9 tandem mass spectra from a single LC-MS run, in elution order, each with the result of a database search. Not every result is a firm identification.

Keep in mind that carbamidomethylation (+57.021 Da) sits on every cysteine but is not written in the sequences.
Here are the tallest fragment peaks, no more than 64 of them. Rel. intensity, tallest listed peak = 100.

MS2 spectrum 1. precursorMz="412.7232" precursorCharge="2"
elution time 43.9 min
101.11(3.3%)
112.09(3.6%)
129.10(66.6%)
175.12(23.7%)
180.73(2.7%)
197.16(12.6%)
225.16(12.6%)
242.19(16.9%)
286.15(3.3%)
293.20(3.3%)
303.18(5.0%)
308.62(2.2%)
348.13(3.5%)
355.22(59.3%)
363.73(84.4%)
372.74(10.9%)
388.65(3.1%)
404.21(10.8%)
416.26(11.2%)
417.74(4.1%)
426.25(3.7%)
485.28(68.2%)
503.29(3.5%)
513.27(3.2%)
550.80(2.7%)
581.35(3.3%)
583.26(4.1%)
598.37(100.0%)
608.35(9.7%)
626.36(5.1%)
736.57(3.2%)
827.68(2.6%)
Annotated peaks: {"y1 +R": 175.12, "y5": 583.26, "b2 +KL": 242.19, "y5-H3PO4": 485.28, "y6-H3PO4": 598.37, "b2-NH3": 225.16, "a1": 101.11, "p-H3PO4^2+": 363.73, "p-NH3^2+": 404.21, "immonium R-NH3": 112.09}
Match: KLT(+79.97)GAVR - more likely than not, 65%

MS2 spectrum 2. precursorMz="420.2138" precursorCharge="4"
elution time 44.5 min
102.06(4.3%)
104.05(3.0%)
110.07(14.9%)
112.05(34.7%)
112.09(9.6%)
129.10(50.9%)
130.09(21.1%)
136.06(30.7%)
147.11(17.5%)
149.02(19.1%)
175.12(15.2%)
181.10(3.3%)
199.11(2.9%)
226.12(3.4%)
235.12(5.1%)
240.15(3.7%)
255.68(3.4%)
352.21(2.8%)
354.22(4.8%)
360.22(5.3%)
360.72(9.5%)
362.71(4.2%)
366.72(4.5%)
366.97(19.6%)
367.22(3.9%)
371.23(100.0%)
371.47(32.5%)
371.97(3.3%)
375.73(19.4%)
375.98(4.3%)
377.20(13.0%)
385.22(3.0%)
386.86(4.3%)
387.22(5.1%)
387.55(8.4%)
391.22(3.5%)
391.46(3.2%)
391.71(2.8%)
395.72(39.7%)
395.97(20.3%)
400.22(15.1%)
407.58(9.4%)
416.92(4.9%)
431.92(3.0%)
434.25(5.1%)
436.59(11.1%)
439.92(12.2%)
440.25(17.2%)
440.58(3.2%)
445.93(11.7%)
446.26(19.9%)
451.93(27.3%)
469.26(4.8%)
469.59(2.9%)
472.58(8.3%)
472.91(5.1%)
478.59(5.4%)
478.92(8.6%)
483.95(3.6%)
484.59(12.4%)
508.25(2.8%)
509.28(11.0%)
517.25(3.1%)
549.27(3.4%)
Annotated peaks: no ion series assigned
Match: no confident match

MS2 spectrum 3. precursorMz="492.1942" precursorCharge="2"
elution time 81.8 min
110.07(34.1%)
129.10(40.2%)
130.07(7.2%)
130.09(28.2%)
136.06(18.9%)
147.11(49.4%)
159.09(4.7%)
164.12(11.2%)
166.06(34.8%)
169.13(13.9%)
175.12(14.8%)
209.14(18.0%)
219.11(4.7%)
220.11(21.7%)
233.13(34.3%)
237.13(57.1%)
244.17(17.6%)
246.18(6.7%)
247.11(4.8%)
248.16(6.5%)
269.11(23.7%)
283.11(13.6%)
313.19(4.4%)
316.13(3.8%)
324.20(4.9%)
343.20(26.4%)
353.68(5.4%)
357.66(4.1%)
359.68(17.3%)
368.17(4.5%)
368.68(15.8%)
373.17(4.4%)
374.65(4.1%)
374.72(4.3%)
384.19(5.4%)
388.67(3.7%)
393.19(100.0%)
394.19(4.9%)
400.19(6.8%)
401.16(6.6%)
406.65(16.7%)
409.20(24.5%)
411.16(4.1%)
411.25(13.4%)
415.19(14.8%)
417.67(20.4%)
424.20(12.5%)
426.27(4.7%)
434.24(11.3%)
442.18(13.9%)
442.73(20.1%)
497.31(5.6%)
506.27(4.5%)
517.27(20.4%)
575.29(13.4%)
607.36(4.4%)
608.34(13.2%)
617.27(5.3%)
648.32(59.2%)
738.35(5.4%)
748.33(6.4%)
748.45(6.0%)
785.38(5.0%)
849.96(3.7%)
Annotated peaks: no ion series assigned
Match: no reliable match

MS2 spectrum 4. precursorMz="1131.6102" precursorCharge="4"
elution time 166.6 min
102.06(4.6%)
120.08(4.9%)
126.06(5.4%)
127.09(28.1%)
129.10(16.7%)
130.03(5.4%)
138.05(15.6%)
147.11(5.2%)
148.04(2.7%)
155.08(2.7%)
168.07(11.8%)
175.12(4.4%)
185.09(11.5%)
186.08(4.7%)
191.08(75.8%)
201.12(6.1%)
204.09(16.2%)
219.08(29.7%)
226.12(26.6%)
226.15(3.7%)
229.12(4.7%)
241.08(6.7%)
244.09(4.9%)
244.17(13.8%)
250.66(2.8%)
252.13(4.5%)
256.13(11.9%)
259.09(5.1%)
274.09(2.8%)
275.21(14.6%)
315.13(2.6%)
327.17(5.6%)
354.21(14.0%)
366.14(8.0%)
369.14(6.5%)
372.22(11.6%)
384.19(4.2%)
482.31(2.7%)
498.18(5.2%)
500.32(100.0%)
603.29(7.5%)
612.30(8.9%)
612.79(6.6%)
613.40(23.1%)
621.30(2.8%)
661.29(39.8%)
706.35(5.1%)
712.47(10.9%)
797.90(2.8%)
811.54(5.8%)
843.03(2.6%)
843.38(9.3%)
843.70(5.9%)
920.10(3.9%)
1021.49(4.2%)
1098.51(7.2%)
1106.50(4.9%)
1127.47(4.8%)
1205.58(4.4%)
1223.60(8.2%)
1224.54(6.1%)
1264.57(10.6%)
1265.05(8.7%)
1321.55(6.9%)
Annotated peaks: no ion series assigned
Match: unassigned

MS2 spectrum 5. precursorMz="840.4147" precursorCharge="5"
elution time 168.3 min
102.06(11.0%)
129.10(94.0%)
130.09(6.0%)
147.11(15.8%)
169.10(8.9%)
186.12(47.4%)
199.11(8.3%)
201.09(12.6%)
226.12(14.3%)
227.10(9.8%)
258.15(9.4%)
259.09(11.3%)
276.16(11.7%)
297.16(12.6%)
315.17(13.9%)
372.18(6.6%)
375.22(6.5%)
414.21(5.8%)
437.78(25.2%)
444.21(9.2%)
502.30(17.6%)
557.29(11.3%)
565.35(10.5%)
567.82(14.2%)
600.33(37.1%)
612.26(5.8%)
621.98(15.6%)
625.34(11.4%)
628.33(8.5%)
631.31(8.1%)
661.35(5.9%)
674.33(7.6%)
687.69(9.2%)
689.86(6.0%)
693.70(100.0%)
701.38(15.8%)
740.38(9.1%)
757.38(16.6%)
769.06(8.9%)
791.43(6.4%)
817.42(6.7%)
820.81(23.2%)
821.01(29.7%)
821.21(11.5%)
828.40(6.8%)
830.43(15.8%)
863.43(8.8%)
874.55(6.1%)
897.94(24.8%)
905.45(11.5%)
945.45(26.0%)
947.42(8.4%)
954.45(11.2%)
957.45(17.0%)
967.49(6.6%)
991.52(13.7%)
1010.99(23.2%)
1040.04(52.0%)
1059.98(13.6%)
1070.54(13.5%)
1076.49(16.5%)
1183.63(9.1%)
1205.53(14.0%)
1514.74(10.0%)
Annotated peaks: no ion series assigned
Match: none found

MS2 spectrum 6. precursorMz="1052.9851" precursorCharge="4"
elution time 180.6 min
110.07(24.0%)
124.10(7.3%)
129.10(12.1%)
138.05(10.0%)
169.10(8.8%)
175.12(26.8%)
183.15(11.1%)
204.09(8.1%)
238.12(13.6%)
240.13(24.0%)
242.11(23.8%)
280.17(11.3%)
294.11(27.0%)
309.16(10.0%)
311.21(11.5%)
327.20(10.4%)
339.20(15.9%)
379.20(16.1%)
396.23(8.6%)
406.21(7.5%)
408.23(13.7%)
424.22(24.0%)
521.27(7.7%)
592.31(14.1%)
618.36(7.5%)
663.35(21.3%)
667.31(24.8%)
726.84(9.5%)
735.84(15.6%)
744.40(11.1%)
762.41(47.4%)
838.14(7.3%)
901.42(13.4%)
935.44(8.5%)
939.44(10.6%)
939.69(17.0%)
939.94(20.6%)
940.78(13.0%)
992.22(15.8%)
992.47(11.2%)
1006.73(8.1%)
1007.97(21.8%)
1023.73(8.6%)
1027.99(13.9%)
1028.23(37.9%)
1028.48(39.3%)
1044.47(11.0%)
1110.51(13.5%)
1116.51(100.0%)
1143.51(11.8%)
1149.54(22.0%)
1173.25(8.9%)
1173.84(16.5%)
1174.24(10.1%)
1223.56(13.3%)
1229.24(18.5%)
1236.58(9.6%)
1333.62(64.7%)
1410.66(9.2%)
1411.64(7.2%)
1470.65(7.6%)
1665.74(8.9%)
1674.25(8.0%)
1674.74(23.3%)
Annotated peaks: {"y1 +R": 175.12, "b3-H3PO4": 240.13, "p-H3PO4^4+": 1028.23, "p-H3PO4^4+ isotope": 1028.48}
Match: S(+79.97)GIGDRPLQDLSNTSFVSNNTAESENKSEDLSSERTSR with an M+1 precursor - less likely, 35%

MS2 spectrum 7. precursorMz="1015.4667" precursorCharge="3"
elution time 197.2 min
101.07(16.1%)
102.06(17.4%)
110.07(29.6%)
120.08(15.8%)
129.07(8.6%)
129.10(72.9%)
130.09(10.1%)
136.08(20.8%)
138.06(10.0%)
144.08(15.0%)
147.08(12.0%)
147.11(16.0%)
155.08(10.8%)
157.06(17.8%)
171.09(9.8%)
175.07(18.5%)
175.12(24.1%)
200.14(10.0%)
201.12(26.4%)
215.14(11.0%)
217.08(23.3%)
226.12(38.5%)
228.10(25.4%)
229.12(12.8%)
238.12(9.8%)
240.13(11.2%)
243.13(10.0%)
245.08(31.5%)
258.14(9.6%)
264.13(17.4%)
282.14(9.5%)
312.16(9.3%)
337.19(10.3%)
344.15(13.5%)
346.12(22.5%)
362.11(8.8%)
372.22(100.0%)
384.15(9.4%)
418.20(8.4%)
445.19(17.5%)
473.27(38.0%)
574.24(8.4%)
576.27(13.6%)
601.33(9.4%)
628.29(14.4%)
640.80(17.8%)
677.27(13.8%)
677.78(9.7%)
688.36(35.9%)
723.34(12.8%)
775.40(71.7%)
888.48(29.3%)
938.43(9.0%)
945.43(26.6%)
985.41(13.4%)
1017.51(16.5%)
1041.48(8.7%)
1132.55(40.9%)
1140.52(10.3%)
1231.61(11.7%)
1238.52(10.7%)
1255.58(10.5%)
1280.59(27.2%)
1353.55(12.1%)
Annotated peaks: no ion series assigned
Match: not identified

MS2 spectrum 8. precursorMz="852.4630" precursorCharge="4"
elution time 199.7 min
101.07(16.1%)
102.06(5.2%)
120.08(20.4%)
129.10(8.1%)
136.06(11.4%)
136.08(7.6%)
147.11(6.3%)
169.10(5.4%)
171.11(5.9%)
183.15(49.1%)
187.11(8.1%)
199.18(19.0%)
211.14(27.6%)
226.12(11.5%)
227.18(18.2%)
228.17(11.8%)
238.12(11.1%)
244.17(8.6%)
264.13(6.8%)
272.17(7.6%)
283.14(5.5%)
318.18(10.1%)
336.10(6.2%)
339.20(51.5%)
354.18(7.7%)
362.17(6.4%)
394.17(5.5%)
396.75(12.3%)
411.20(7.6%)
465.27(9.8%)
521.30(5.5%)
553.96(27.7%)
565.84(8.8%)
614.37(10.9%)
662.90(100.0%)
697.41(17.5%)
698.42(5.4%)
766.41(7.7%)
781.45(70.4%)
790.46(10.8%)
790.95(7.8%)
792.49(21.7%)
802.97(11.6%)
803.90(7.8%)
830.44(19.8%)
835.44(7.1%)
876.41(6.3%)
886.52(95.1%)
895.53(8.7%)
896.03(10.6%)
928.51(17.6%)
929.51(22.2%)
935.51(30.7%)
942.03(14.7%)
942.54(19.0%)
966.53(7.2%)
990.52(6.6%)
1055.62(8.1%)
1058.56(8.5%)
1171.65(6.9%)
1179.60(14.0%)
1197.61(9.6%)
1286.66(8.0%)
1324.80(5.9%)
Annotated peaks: no ion series assigned
Match: no confident match

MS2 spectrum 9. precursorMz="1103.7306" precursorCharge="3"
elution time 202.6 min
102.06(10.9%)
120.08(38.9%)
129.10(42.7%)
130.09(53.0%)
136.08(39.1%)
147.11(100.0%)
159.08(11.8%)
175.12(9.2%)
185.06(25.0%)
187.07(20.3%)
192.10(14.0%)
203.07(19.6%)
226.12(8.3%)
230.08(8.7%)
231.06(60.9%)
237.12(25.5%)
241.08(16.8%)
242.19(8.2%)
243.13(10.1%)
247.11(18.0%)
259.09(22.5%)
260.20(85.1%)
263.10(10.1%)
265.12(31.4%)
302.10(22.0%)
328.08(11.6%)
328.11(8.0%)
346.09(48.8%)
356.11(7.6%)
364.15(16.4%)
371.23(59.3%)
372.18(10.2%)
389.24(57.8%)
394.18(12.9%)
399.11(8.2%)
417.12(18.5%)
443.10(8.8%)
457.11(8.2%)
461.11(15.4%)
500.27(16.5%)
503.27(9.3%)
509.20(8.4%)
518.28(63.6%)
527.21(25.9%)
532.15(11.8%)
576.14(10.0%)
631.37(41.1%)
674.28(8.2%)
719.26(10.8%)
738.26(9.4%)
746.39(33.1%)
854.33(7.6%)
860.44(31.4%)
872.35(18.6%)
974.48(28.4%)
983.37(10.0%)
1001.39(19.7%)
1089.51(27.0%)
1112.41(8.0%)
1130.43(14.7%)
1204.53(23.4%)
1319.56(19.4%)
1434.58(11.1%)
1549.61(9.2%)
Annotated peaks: no ion series assigned
Match: no reliable match

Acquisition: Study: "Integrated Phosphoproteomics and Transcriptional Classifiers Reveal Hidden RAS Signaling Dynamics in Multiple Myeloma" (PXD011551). Derived from Homo sapiens. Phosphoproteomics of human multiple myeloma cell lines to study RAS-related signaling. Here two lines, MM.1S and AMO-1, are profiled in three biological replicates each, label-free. Sample details: health: multiple myeloma; strain: MM.1S; extract: phosphopeptide enrichment (Fe3+-IMAC). Protease: trypsin. Run on Q Exactive Plus, fragmented with HCD.